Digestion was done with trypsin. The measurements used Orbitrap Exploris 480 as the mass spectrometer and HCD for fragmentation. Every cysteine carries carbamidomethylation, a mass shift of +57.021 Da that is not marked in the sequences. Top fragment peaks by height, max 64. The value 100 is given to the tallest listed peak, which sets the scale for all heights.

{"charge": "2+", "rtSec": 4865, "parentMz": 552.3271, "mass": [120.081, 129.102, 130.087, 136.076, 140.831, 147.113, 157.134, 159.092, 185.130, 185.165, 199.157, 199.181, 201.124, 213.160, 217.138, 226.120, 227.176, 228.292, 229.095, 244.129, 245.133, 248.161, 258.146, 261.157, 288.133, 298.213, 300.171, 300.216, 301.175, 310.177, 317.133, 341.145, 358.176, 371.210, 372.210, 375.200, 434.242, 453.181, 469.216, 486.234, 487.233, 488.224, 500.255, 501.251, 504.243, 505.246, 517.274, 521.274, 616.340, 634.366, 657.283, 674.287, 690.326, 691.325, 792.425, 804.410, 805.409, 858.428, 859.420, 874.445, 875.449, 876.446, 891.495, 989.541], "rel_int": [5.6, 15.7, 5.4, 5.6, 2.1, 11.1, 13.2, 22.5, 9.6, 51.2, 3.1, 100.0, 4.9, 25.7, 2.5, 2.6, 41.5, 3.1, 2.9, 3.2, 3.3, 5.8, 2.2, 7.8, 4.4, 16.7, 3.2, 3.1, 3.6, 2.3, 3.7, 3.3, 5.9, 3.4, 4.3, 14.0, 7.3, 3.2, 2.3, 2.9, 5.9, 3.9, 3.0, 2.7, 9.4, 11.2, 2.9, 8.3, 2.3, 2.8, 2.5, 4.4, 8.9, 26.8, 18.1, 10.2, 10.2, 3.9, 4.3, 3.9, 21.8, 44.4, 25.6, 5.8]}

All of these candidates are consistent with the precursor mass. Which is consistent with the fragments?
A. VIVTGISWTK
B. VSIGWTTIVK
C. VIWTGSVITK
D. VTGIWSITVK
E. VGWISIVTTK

The answer is A. Matched b and y ion counts: 8 for A, 1 for B, 4 for C, 3 for D and 2 for E.

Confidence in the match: very strong, 99%
Peak annotations: y1 (147.113), y2 (248.161), y3 (434.242), y4 (521.274), y5 (634.366), y7 (792.425), y8 (891.495), b2 (213.160), y1-18 (129.102), y1-17 (130.087), y4-17 (504.243), y5-18 (616.340), a2 (185.165), internal-VTG (258.146), imm W (159.092)
Looks chimeric with: LIALWENNK/2 at m/z 550.81, with b2 (227.176), y2 (261.157), b3 (298.213), y3 (375.200), y5 (690.326), y7 (874.445)